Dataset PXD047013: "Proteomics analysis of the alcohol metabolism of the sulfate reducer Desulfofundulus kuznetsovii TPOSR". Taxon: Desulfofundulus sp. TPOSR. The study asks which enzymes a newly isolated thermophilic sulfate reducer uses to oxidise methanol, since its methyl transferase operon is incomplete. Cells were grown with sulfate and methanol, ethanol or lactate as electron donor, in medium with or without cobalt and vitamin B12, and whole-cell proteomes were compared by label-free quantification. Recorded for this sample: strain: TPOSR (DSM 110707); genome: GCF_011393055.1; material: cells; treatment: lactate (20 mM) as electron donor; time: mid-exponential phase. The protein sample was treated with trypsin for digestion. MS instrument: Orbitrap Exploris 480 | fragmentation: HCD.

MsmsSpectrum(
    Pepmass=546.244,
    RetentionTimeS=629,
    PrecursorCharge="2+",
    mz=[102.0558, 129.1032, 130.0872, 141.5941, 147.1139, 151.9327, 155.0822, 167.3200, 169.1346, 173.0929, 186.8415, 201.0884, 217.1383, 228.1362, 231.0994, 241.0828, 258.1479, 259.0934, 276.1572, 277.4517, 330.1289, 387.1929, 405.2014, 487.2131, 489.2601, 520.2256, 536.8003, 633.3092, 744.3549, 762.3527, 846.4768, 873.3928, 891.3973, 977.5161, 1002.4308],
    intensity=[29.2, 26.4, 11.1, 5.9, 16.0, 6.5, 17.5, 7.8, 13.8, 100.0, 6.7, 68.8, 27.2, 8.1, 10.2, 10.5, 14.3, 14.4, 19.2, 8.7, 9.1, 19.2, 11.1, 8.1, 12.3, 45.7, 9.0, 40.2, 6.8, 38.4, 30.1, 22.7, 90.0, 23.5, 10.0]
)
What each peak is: a2 at 173.0929 | y7 at 891.3973 | b2 at 201.0884 | y4 at 520.2256 | y5 at 633.3092 | y6 at 762.3527 | immonium E at 102.0558 | y1-H2O at 129.1032 | y7-H2O at 873.3928 | y3-H2O at 387.1929 | y2 at 276.1572 | y1 at 147.1139 | int(EE) at 259.0934 | y2-H2O at 258.1479 | y3 at 405.2014 | y1-NH3 at 130.0872 | int(EE-H2O) at 241.0828 | int(EE-CO) at 231.0994 | y8-H2O at 1002.4308 | b3 at 330.1289 | y6-H2O at 744.3549
What it could be:
  AEEEIDEEK - 0.99
Molecular formula: C44H70N10O22; Bond coverage: 7 of 8; Order not shown by the fragments: A1-E2